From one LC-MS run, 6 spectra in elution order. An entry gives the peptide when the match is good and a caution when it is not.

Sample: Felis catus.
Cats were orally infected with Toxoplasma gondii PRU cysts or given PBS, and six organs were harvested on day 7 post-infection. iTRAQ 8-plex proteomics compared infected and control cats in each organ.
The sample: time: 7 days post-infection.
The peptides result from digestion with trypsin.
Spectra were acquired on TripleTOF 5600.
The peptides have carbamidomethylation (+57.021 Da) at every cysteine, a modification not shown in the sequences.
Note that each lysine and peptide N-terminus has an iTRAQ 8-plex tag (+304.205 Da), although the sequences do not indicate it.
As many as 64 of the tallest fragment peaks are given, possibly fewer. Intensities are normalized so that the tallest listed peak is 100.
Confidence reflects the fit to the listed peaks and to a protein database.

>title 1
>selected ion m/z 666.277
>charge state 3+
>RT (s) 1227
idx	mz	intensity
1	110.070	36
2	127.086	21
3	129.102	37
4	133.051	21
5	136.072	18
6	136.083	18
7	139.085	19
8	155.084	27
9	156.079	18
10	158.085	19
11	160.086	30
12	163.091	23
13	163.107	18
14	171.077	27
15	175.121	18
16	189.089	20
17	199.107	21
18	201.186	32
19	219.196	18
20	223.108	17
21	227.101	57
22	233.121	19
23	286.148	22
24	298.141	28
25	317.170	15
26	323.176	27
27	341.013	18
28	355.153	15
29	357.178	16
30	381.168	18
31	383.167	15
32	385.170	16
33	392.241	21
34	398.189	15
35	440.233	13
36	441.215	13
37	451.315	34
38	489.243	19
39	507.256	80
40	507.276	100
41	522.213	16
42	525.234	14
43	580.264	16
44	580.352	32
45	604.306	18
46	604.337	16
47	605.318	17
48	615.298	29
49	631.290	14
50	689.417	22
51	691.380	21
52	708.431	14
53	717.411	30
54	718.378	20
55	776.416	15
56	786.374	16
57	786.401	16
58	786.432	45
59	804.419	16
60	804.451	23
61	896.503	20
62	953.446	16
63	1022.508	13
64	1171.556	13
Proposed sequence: unidentified

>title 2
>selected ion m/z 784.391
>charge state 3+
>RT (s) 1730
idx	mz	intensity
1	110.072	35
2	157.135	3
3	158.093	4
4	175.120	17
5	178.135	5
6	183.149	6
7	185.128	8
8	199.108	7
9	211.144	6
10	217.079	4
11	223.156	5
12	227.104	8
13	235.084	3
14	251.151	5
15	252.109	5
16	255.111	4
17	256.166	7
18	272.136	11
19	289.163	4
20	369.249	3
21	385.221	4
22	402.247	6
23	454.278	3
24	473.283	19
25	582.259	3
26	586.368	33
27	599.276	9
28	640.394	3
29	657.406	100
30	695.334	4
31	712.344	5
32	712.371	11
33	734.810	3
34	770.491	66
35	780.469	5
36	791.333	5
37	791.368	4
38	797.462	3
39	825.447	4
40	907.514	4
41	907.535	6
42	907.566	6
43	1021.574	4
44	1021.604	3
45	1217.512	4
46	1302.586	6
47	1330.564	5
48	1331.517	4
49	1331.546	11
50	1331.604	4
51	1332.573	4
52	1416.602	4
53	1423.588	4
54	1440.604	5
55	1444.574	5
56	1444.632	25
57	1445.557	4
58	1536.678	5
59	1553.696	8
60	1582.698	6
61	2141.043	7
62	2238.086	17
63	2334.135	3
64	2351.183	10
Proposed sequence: unidentified

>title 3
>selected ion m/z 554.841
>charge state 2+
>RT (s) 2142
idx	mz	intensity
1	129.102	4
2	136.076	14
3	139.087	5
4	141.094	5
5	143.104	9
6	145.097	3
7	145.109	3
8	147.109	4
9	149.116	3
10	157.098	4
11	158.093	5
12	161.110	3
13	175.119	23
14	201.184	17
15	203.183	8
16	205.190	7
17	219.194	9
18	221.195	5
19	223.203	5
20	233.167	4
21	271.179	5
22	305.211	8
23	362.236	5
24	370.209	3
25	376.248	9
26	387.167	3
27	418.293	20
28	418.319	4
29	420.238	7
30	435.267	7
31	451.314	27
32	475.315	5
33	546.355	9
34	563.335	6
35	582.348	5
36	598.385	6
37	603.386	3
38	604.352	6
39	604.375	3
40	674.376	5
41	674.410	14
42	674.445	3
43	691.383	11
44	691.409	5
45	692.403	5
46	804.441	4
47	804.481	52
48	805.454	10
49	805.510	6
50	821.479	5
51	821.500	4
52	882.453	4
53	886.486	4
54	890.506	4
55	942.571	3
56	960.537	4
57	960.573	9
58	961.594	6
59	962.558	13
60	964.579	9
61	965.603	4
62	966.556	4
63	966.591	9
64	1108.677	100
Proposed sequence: unidentified

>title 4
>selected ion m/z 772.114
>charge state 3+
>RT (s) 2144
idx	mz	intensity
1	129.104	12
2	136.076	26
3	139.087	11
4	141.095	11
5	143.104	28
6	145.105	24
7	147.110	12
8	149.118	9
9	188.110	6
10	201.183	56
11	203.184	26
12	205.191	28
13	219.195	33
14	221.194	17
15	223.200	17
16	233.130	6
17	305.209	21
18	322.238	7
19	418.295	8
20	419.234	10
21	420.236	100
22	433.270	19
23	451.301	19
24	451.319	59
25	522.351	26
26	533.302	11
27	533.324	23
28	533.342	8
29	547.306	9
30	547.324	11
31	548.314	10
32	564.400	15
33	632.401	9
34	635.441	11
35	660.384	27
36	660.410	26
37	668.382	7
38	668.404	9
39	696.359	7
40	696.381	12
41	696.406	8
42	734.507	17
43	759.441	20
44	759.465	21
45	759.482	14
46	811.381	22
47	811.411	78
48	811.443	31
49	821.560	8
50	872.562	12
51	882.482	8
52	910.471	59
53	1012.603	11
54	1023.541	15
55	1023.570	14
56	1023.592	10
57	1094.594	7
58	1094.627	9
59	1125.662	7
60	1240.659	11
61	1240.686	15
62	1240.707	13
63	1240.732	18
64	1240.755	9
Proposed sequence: QNIVLNNETYGSLIK (prob. 65%); else other (prob. 35%)
Explained peaks:
136.076 Y immonium
305.209 tag ion
433.270 b1+
451.319 y1+
547.306 b2+
564.400 y2+
632.401 a3+
660.410 b3+
759.465 b4+
872.562 b5+

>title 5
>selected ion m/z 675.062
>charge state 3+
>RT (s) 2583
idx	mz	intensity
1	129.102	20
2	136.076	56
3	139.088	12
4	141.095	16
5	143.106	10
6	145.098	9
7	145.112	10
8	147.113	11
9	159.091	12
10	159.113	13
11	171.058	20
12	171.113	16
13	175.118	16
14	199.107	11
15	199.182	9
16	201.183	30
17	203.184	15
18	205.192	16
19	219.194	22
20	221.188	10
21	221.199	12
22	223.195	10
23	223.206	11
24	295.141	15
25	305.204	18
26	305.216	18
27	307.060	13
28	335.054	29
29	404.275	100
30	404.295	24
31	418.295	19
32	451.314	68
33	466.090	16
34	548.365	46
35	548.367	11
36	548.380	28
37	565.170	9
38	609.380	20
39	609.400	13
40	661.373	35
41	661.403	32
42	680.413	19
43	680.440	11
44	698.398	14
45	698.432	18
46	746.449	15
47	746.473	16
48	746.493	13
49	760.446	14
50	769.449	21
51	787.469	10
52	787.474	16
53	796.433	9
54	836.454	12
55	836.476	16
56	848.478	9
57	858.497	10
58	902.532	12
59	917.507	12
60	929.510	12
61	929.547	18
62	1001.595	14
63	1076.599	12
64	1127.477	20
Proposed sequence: NLELQVLLESEK (prob. 30%); else other (prob. 70%)
Explained peaks:
451.314 y1+
661.373 b3+
796.433 y4+
902.532 b5+
1001.595 b6+

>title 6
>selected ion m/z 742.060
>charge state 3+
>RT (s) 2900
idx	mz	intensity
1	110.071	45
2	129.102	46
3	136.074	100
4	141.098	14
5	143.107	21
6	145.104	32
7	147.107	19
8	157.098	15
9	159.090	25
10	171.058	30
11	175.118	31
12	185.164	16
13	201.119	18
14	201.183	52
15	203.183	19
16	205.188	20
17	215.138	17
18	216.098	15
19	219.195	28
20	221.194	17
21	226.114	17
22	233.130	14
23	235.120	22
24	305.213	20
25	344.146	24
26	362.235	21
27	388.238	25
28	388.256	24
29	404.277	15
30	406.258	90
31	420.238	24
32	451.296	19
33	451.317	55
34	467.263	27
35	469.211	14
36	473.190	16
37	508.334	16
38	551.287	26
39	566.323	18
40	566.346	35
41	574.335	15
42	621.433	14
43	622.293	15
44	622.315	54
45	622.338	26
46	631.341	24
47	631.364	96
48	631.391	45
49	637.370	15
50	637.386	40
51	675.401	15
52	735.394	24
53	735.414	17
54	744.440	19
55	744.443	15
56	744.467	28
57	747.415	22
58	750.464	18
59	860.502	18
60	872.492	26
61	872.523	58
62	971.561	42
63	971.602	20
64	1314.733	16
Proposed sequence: no confident match